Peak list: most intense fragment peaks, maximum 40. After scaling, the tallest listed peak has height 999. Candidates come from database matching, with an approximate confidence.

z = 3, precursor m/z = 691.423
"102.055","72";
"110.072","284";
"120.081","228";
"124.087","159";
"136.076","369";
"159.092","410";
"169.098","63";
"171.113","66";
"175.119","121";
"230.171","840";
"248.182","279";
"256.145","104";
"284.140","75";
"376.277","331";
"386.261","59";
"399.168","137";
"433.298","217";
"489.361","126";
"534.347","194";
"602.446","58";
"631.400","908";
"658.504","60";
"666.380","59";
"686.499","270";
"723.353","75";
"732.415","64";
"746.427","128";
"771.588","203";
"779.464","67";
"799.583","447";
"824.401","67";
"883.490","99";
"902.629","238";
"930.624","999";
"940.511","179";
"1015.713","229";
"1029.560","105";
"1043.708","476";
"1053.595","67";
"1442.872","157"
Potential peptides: {"[TMT6plex]-VK[TMT6plex]IMLPWDPTGK[TMT6plex]": 0.99}
Molecular formula: C89[13C]12H165N18[15N]3O22S | Calculated mass: 2071.2472 Da | Explained intensity: 70% | Cleavages seen: 9 of 11 | Source protein: Small ribosomal subunit protein uS3 (RPS3, P23396) | Protein positions: 186-197 | Taxon: Homo sapiens | Precursor neutral mass: 2071.247 Da | Order not shown by the fragments: V1-K2, P6-W7
Annotated peaks: 159.092 is imm(W); 230.171 is cleaved tag; 256.145 is int(PW-CO); 284.140 is int(PW); 376.277 is y1; 399.168 is int(PWD); 433.298 is y2; 534.347 is y3; 631.400 is y4; 658.504 is a2; 686.499 is b2; 746.427 is y5; 771.588 is a3; 799.583 is b3; 902.629 is a4; 930.624 is b4; 1015.713 is a5; 1029.560 is y7; 1043.708 is b5

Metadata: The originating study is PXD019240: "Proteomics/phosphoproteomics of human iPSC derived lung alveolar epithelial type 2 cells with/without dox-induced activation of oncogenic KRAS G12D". Organism(s): Homo sapiens. Experimental condition: strain: iPSC line with NKX2-1 GFP and SFTPC tdTomato reporters; material: iPSC-derived alveolar epithelial type 2 cells; genotype: doxycycline-inducible KRAS G12D in AAVS1; extract: whole proteome; tmt mix: doxycycline vs vehicle. Proteins were proteolysed with trypsin. Instrument used: Q Exactive HF-X. Where isotope peaks gave a fragment's charge, it was converted to its singly charged m/z.